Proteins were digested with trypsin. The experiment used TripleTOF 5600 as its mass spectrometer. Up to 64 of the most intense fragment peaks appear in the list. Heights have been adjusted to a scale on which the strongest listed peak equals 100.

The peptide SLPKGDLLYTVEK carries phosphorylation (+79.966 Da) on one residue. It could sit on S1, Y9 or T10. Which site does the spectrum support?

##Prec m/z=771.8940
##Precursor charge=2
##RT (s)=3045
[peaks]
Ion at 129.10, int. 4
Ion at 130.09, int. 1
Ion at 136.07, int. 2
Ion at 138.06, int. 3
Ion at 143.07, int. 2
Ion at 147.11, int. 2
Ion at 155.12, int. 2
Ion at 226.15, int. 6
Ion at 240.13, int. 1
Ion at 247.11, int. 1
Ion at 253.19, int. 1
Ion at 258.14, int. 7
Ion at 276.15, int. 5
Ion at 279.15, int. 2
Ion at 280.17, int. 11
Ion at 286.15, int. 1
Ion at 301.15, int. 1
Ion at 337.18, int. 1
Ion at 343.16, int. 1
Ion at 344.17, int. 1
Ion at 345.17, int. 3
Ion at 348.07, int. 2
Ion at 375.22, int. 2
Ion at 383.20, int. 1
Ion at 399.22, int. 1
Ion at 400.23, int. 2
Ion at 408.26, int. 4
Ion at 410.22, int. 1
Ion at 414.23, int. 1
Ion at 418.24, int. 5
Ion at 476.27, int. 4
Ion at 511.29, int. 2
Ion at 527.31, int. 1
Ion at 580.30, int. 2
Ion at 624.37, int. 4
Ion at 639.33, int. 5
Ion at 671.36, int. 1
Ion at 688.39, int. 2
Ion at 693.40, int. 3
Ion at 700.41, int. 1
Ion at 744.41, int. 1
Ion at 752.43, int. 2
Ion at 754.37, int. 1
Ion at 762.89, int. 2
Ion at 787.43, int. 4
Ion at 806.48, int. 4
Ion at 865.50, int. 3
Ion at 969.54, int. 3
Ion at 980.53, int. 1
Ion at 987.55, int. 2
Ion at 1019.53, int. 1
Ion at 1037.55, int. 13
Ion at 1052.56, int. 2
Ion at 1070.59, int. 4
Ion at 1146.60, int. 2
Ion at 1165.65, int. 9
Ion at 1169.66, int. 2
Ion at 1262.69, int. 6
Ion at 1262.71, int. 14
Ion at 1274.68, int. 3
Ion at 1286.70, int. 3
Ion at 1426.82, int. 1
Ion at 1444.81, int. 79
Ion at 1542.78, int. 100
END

For y9 at 1037.55, y10 at 1165.65 and y11 at 1262.69, S1 gives a match and placement on Y9 gives none. The ion evidence from y9 at 1037.55, y10 at 1165.65 and y11 at 1262.69 matches a modified S1 and not a modification on T10. Result: site S1, S(ph)LPKGDLLYTVEK.

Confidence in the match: very high
Ions assigned: y1-H2O (129.10), y1-NH3 (130.09), Y immonium (136.07), y1 (147.11), y2-H2O (258.14), y2 (276.15), b3-H3PO4 (280.17), y3 (375.22), b4-H3PO4 (408.26), KGDL internal (414.23), y4 (476.27), b6-H3PO4 (580.30), PKGDLL internal (624.37), y5 (639.33), y12++ (688.39), b7-H3PO4 (693.40), y6 (752.43), precursor-H2O++ (762.89), b8-H3PO4 (806.48), y7 (865.50), b9-H3PO4 (969.54), y8 (980.53), y9-H2O (1019.53), y9 (1037.55), b10-H3PO4 (1070.59), y10 (1165.65), b11-H3PO4 (1169.66), y11 (1262.69), precursor (1542.78)